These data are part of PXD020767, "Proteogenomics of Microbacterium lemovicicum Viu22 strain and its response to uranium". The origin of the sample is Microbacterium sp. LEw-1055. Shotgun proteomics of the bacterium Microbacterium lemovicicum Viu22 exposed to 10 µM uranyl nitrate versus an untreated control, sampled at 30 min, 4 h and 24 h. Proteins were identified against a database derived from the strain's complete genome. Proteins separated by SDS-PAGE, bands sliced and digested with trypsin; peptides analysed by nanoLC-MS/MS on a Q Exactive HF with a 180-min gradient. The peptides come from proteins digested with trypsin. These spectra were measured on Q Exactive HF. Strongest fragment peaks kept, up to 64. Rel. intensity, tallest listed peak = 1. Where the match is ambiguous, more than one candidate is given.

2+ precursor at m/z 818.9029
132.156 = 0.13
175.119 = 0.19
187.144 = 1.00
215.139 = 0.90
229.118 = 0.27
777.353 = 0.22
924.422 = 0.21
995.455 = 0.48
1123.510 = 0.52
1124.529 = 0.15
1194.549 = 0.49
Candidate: TIVEAGAAFGSNESQR (90%)
Chemical formula: C68H109N21O26
Calculated mass: 1635.7853 Da
Intensity explained: 94%
Observed mass: 1635.791 Da
What each peak is:
  175.12 y1
  187.14 a2
  215.14 b2
  229.12 int(VE)
  777.35 y7
  924.42 y8
  995.46 y9
  1123.51 y11
  1194.55 y12